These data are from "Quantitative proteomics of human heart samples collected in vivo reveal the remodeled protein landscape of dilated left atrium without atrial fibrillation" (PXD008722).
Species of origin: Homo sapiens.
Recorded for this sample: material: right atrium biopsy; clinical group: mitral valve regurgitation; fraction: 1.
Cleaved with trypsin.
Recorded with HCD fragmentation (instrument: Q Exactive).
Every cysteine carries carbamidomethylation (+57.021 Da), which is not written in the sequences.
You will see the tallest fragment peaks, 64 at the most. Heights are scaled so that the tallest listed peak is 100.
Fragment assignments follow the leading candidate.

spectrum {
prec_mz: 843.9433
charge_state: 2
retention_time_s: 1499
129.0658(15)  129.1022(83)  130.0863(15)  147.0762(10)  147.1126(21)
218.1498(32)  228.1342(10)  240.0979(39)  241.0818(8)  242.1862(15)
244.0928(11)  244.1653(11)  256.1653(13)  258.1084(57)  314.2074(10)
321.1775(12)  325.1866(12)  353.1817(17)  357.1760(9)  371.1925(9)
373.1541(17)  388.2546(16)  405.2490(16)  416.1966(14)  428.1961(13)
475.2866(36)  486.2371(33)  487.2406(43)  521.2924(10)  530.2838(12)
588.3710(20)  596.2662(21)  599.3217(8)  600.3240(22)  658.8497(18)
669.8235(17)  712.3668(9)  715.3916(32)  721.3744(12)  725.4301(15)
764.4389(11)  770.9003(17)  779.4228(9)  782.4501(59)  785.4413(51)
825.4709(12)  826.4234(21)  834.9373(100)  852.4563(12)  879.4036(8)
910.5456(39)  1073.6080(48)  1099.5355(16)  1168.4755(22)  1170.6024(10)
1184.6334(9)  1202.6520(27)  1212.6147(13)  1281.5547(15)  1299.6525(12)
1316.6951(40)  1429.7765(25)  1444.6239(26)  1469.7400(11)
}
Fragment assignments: 147.1126 (y1), 218.1498 (y2), 388.2546 (y4), 475.2866 (y5), 588.3710 (y6), 725.4301 (y7), 782.4501 (y8), 910.5456 (y9), 1073.6080 (y10), 1202.6520 (y11), 1316.6951 (y12), 658.8497 (y12^2), 1429.7765 (y13), 715.3916 (y13^2), 779.4228 (y14^2), 258.1084 (b2), 371.1925 (b3), 1469.7400 (b13), 129.1022 (y1-H2O), 130.0863 (y1-NH3), 314.2074 (y3-NH3), 764.4389 (y8-H2O), 1184.6334 (y11-H2O), 240.0979 (b2-H2O), 241.0818 (b2-NH3), 353.1817 (b3-H2O), 596.2662 (b5-H2O), 669.8235 (b12-H2O^2), 834.9373 (parent-H2O^2), 228.1342 (int. LN), 244.0928 (int. NE), 357.1760 (int. LNE)
Proposed sequence: EQLNEYKGHLSGLAK
Assignment confidence: 99%
Not ruled out: none found
PTMs: none
Chemical formula: C74H119N21O24
Calculated mass: 1685.8737 Da
Backbone bonds with an ion: 13 of 14
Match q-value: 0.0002
Taxon: Homo sapiens
Observed mass: 1685.872 Da